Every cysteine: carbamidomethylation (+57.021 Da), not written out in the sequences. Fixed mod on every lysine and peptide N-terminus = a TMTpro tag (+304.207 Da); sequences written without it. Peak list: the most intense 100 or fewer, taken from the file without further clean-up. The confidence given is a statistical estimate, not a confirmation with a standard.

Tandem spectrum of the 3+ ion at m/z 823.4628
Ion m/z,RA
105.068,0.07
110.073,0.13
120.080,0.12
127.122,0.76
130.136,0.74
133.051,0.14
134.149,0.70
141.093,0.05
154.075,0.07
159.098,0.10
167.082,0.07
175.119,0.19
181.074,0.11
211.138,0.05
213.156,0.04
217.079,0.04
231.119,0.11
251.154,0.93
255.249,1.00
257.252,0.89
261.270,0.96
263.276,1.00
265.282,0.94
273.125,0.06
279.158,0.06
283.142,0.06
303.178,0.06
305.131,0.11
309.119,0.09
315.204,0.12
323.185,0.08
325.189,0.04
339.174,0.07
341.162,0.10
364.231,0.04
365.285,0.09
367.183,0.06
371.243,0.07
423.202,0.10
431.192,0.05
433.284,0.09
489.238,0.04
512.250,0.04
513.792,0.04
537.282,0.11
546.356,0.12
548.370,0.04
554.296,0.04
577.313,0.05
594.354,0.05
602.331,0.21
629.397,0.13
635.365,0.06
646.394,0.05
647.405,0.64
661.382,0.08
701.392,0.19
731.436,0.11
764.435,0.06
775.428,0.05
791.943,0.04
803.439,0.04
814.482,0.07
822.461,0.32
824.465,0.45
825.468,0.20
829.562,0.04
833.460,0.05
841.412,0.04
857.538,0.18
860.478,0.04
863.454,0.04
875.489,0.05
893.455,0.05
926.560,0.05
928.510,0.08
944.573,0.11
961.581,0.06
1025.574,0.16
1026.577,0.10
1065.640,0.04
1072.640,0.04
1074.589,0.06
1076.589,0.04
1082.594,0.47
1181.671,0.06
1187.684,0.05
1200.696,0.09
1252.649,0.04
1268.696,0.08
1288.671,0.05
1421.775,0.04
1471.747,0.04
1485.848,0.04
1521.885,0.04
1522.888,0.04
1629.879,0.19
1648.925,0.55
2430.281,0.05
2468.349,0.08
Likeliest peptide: QITPLSQQSVGPNIVIADQR [99%]
Elemental formula: C101[13C]7H183N29[15N]2O34 | Calculated monoisotopic mass: 2467.3719 Da | Matched intensity: 32% | Bond coverage: 16 of 19 | Order taken from the database: Q1-I2, P4-L5, A17-D18
Fragment annotation: tag reporter (127.122) | tag reporter (130.136) | tag reporter (134.149) | y1 (175.119) | y2 (303.178) | internal PNI (325.189) | internal SQQS (431.192) | y4 (489.238) | b2 (546.356) | internal PLSQQ (554.296) | y5 (602.331) | b3-H2O (629.397) | b3 (647.405) | y6 (701.392) | y7 (814.482) | b5 (857.538) | b6-H2O (926.560) | y8 (928.510) | b6 (944.573) | y9 (1025.574) | y9 iso1 (1026.577) | b7 (1072.640) | y10 (1082.594) | y11 (1181.671) | b8 (1200.696) | y12 (1268.696)

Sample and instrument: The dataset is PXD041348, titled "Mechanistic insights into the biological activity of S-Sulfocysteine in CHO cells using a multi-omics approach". The biological source of the sample is Cricetulus griseus. The sample: run type: fraction series; strain: CHO-K1 GS; material: cells; extract: tryptic peptides, high pH reversed-phase fraction; fraction: fraction 3. Protein digestion was performed with trypsin. Instrument for these spectra: timsTOF Pro.